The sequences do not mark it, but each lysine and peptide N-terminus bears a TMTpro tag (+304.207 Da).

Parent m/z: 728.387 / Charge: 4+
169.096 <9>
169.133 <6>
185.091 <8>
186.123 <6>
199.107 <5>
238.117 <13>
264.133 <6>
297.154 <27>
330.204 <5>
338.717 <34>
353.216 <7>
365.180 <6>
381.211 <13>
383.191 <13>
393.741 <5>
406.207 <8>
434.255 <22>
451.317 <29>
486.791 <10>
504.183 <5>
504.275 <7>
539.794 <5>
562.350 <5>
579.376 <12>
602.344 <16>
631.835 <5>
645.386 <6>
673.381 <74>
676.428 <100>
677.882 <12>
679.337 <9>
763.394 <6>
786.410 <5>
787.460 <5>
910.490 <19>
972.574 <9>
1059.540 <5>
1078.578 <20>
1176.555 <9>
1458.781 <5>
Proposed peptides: {"EPAAPAS[Phospho]PAPSPVPSPTPAQPQK": "good, 90%"}
PTMs: phosphorylation on S7 | Molecular formula: C115[13C]14H207N28[15N]4O41P | Theoretical neutral mass: 2909.5185 Da | Intensity explained: 83% | Stretches of unproven order: P2-A3, P5-A9, P10-V13, P14-T17, P18-Q20
Peak assignments: 169.10: internal PA; 185.09: internal PS; 199.11: internal PT; 297.15: internal PAQ; 330.20: y3-NH3²⁺; 338.72: y3²⁺; 381.21: internal PSPV; 383.19: internal PSPT; 434.26: b1; 451.32: y1; 486.79: y6²⁺; 504.18: internal PAS[Phospho]PA; 562.35: y2-NH3; 579.38: y2; 602.34: b3; 645.39: a4; 673.38: b4; 676.43: y3; 677.88: y10²⁺; 787.46: y4-NH3; 910.49: b7-H3PO4; 972.57: y6; 1078.58: b9-H3PO4; 1176.56: b9; 1458.78: b13-H3PO4

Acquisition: The digesting enzyme was trypsin. Fragmentation = HCD.